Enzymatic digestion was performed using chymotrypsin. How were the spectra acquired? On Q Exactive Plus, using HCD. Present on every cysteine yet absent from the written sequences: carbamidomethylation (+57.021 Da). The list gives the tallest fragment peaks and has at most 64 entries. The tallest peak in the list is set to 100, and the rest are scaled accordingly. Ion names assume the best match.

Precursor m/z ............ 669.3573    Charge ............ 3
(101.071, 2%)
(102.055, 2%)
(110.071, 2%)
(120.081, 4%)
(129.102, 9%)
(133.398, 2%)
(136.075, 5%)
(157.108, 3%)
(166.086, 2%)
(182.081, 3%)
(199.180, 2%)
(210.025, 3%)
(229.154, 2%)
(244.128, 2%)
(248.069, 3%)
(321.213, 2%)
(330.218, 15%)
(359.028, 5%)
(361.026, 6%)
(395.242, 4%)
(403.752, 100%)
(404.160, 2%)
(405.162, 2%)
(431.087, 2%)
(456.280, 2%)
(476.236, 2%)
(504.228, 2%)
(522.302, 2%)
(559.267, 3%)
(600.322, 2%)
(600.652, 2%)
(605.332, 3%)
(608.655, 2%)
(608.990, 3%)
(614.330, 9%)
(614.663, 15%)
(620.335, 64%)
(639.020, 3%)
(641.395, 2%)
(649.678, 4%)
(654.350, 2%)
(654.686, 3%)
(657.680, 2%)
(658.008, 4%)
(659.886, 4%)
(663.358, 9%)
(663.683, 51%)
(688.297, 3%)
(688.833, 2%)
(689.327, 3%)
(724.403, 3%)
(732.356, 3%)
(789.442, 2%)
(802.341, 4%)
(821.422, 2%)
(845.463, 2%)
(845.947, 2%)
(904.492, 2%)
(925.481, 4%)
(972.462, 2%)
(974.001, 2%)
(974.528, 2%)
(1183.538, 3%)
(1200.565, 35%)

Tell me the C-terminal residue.
Residue: phenylalanine (F).

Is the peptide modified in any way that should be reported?
No, nothing to report.

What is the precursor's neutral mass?
Computed: 2005.050 Da. Method: (m/z − 1.00728) × 3.

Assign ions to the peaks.
102.055 is imm(E); 120.081 is imm(F); 166.086 is y1+; 244.128 is internal-DK; 395.242 is y6-NH3++; 403.752 is y6++; 522.302 is y4+; 559.267 is b4+; 659.886 is y11++; 663.358 is parent-H2O+++; 663.683 is parent-NH3+++; 688.297 is b5+; 724.403 is y12++; 802.341 is b6+; 845.463 is y14++; 904.492 is y7-NH3+; 925.481 is y15++; 972.462 is b8+; 1183.538 is b10-NH3+; 1200.565 is b10+

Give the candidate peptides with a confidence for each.
RCLEENLGIDKRVTRF (near certain, 99%)

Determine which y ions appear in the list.
y1, y4, y6, y11, y12, y14 and y15.

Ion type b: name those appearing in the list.
b4, b5, b6, b8 and b10.

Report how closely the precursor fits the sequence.
Using the theoretical m/z of 669.3582, one obtains an error of -1.3 ppm.

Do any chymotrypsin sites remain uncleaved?
2 missed: after L3 and L7.